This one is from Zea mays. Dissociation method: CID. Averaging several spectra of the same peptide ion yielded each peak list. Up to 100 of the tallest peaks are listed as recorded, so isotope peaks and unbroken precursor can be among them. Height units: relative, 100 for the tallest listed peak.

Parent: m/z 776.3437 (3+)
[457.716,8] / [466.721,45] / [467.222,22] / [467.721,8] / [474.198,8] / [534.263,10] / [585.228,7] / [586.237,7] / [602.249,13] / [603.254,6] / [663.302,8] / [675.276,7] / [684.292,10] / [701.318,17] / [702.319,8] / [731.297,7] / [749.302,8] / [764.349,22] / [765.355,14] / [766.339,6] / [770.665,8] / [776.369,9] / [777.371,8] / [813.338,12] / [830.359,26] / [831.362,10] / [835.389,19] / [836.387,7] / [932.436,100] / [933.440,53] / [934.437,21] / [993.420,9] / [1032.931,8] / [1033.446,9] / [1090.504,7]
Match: MLNDGAVEYEDGTPATEAQMGK (secure, 99%)
Formula: C96H151N25O38S2
Monoisotopic mass: 2326.0093 Da
Share of listed intensity explained: 89%
Bonds covered: 11 of 21
Order not shown by the fragments: M1-D4, G5-A6, E10-D11, G12-T13, A18-K22
Explained peaks: [(457.716, "y9-H2O^2"), (466.721, "y9^2"), (467.222, "y9^2 isotope"), (467.721, "y9^2 2nd isotope"), (474.198, "b4"), (534.263, "y5"), (585.228, "b6-NH3"), (602.249, "b6"), (603.254, "b6 isotope"), (663.302, "y6"), (684.292, "b7-NH3"), (701.318, "b7"), (702.319, "b7 isotope"), (764.349, "y7"), (765.355, "y7 isotope"), (813.338, "b8-NH3"), (830.359, "b8"), (831.362, "b8 isotope"), (835.389, "y8"), (836.387, "y8 isotope"), (932.436, "y9"), (933.440, "y9 isotope"), (934.437, "y9 2nd isotope"), (993.420, "b9"), (1032.931, "y20-H2O^2"), (1033.446, "y20-H2O^2 isotope"), (1090.504, "y11")]